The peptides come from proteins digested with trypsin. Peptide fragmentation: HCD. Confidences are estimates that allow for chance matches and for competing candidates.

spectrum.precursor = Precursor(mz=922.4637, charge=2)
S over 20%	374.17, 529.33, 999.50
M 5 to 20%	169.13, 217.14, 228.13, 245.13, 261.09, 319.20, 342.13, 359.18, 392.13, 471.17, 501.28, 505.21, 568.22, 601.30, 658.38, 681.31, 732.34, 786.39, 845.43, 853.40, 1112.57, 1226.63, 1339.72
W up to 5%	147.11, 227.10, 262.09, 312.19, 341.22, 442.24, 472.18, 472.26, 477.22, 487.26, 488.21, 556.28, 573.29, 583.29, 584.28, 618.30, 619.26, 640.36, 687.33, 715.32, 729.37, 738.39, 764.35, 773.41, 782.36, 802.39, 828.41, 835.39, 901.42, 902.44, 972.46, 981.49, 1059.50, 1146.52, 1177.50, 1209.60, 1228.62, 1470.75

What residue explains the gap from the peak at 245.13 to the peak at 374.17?
The observed gap, 129.04, agrees with the residue mass of glutamate (E), 129.04.

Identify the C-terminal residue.
Residue: lysine (K).

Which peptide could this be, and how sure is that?
  IMEMLNIPEDEPITAK, probability 99%

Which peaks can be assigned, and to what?
147.11 y1 +K
319.20 y3 +TA
529.33 y5 +PI
658.38 y6 +E
773.41 y7 +D
902.44 y8 +E
999.50 y9 +P
1112.57 y10 +I
1226.63 y11 +N
1339.72 y12 +L
1470.75 y13 +M
245.13 b2 +IM
374.17 b3 +E
505.21 b4 +M
618.30 b5 +L
732.34 b6 +N
845.43 b7 +I
640.36 y6-H2O
981.49 y9-H2O
1209.60 y11-NH3
715.32 b6-NH3
828.41 b7-NH3
217.14 a2
477.22 a4
227.10 internal PE
228.13 internal LN
261.09 internal ME
312.19 internal PIT
341.22 internal LNI
342.13 internal PED
359.18 internal MLN
392.13 internal MEM
471.17 internal PEDE
472.26 internal MLNI
568.22 internal PEDEP
681.31 internal PEDEPI

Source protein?
Protein translocase subunit SecA (secA, Q6MR29, Bdellovibrio bacteriovorus), residues 593 to 608.

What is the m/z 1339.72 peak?
mz=1339.72; ion=y12; description=the last 12 residues (LNIPEDEPITAK), charge 1+

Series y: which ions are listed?
y1, y3, y5, y6, y7, y8, y9, y10, y11, y12 and y13.

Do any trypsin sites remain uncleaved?
Zero missed sites.